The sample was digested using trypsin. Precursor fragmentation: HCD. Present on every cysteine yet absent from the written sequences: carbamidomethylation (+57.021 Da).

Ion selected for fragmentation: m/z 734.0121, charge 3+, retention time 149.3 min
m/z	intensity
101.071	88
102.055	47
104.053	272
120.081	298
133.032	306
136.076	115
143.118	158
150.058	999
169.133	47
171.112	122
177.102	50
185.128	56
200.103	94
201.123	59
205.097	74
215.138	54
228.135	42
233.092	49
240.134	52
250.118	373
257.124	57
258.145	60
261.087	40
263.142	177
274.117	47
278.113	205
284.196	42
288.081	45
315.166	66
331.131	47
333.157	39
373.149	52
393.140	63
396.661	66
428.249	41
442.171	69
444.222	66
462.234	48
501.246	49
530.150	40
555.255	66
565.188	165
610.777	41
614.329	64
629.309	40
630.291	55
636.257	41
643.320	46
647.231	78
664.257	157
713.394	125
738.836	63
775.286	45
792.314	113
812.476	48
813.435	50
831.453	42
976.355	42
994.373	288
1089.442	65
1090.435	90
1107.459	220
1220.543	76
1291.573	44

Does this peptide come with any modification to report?
Nope.

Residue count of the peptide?
Its length is 21 residues.

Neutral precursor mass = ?
M = (m/z − 1.00728) × 3 = 2199.014 Da.

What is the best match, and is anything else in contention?
NYDGDVQSDILAQGFGSLGLM [99%]

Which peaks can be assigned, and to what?
101.071 is imm Q | 104.053 is imm M | 120.081 is imm F | 136.076 is imm Y | 143.118 is internal LG-CO | 150.058 is y1 | 171.112 is internal LG | 177.102 is internal GF-CO | 185.128 is internal LA | 200.103 is internal AQ | 201.123 is internal SL | 205.097 is internal GF | 228.135 is internal VQ | 240.134 is internal GSL-H2O | 250.118 is a2 | 257.124 is internal AQG | 258.145 is internal GSL | 261.087 is b2-NH3 | 263.142 is y2 | 278.113 is b2 | 284.196 is internal LGL | 288.081 is internal DGD | 315.166 is internal VQS | 333.157 is internal QGF | 393.140 is b3 | 565.188 is b5 | 636.257 is a6 | 647.231 is b6-NH3 | 664.257 is b6 | 775.286 is b7-NH3 | 792.314 is b7 | 976.355 is b9-H2O | 994.373 is b9 | 1089.442 is b10-H2O | 1090.435 is b10-NH3 | 1107.459 is b10 | 1220.543 is b11 | 1291.573 is b12